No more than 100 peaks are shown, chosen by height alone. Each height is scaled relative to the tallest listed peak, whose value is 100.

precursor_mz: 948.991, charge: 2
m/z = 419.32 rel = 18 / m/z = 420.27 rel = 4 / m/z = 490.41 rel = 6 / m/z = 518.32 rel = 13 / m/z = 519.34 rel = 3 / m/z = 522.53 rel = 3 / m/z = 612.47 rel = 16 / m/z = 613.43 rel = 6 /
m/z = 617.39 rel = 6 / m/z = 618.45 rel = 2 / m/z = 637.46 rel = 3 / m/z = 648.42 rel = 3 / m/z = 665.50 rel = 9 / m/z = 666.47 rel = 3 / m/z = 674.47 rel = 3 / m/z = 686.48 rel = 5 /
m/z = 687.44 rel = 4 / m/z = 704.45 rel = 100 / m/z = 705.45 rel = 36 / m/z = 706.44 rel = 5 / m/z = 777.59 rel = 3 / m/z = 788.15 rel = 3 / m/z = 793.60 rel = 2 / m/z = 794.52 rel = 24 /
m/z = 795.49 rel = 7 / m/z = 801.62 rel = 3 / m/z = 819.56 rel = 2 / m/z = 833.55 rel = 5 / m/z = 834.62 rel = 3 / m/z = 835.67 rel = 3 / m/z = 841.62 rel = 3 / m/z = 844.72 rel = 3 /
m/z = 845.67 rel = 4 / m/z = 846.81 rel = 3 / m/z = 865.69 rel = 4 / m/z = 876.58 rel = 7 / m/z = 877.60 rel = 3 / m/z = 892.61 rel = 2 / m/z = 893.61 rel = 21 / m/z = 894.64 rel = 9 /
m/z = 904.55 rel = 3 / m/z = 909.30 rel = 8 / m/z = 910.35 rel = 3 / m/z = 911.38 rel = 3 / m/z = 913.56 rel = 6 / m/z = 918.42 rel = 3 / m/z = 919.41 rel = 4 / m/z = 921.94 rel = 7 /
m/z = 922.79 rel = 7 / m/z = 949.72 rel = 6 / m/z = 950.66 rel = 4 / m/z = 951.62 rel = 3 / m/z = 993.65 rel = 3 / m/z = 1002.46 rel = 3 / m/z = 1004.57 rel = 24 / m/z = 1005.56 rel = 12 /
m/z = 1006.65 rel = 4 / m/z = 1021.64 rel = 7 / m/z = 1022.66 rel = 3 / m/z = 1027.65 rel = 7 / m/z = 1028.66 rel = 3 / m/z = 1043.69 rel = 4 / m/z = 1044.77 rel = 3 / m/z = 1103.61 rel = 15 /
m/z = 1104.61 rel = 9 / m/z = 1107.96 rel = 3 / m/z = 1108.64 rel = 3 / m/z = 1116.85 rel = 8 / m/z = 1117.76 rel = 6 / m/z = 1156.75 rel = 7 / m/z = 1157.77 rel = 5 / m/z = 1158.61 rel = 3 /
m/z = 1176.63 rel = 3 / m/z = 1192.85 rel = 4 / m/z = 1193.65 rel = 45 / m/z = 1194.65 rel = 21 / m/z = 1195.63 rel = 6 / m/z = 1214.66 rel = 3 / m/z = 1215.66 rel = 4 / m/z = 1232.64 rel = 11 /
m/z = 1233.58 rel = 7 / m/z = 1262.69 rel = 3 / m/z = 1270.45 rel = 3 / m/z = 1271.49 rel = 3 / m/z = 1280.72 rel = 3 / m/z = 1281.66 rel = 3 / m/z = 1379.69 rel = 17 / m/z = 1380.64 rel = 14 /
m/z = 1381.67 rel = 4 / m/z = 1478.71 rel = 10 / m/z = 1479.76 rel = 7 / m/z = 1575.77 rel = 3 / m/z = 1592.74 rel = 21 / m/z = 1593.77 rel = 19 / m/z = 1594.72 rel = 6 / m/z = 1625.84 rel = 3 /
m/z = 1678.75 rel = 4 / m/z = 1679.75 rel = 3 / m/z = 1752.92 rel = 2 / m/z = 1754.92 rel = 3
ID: (+304.21)-NVFEVGAGDSPTFPR, 99%
Modified residues: an iTRAQ 8-plex tag on the N-terminus
Formula: C78[13C]7H129N22[15N]O26
Calculated monoisotopic mass: 1895.9684 Da
Matched intensity: 63%
Cleavages seen: 8 of 14
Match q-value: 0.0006
Source protein: Mitogen-activated protein kinase kinase kinase 11 (Map3k11, Q66HA1)
Observed mass: 1895.967 Da
Residues whose order the peaks leave open: N1-V2, G6-A7, G8-D9, P11-F13, P14-R15
Fragment ions:
y3 or b1 419.32
a2 490.41
b2 518.32
b2 iso1 519.34
y5 617.39
y5 iso1 618.45
a3 637.46
b3-NH3 648.42
b3 665.50
b3 iso1 666.47
y6-H2O 686.48
y6 704.45
y6 iso1 705.45
b4-NH3 777.59
b4 794.52
b4 iso1 795.49
b5 893.61
b5 iso1 894.64
a7 993.65
y10 1004.57
y10 iso1 1005.56
b7 1021.64
b7 iso1 1022.66
y11 1103.61
y11 iso1 1104.61
b9-NH3 1176.63
b9 1193.65
b9 iso1 1194.65
y12-H2O 1214.66
y12-NH3 1215.66
y12 1232.64
y12 iso1 1233.58
b10-H2O 1262.69
b10 1280.72
b10 iso1 1281.66
y13 1379.69
y13 iso1 1380.64
y14 or b12 1478.71
b13 1625.84

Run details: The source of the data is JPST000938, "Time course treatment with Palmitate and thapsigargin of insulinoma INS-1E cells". Sample origin: Rattus rattus. The sample: material: INS-1E insulinoma cells; strain: INS-1E. Proteolytic enzyme: trypsin. Fragmentation: CID; instrument: LTQ Orbitrap Velos. Expect fragment mass errors of up to 0.5 m/z.